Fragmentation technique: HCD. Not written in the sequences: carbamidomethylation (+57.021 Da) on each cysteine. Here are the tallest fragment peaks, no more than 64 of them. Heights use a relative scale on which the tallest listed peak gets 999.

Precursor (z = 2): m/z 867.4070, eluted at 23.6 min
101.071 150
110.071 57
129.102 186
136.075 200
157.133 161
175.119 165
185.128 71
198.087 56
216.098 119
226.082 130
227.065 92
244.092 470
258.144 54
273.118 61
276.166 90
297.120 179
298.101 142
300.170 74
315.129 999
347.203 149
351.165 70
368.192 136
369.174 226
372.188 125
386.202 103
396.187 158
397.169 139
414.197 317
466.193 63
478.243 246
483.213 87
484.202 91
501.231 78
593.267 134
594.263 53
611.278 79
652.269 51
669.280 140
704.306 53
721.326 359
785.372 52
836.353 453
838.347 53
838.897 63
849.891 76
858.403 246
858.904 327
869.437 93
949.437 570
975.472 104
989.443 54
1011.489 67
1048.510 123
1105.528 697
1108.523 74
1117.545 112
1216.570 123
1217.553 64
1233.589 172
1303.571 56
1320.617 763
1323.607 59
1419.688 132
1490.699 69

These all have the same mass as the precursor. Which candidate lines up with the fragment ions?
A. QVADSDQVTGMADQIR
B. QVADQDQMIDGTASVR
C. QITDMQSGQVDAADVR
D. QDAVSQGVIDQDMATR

Candidate D, QDAVSQGVIDQDMATR.

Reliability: confident, 99%
Fragment annotation:
101.07,a1
175.12,y1
216.10,a2
226.08,b2-H2O
227.07,b2-NH3
244.09,b2
258.14,int(AVS)
273.12,int(SQG)
276.17,y2
297.12,b3-H2O
298.10,b3-NH3
315.13,b3
347.20,y3
372.19,int(VSQG)
386.20,a4
396.19,b4-H2O
397.17,b4-NH3
414.20,b4
478.24,y4
483.21,b5-H2O
484.20,b5-NH3
501.23,b5
593.27,y5
611.28,b6-H2O
669.28,b7-NH3
704.31,y6-NH3
721.33,y6
785.37,b8
836.35,y7
858.40,prec-H2O(2+)
858.90,prec-H2O(2+)+i
949.44,y8
1048.51,y9
1105.53,y10
1216.57,y11-NH3
1233.59,y11
1320.62,y12
1419.69,y13